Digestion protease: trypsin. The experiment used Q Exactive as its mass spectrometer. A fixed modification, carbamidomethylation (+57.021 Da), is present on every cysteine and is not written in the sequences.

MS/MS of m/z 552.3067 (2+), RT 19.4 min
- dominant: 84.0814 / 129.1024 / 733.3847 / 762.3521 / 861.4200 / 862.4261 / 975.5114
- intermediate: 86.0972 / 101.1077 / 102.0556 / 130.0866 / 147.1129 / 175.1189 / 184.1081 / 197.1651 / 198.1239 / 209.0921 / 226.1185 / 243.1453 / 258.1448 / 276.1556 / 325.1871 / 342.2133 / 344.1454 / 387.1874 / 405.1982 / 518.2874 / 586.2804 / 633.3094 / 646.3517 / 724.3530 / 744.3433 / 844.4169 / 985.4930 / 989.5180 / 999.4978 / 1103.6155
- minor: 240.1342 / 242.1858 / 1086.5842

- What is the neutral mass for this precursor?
  M = (m/z − 1.00728) × 2 = 1102.599 Da.

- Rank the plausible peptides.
  1. KLESQTIER (confidence 99%)

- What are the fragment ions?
  y1	175.1189
y5	646.3517
y6	733.3847
y7	862.4261
y8	975.5114
b2	242.1858
y7-H2O	844.4169
a1	101.1077
immonium K-NH3	84.0814
immonium L/I	86.0972
immonium E	102.0556
Likely also present: NKVEDIEEK, charge 2, m/z 552.28; its peaks: y1 147.1129, b2 243.1453, y2 276.1556, b3 342.2133, y3 405.1982, b5 586.2804, y5 633.3094, y6 762.3521, y7 861.4200, y8 989.5180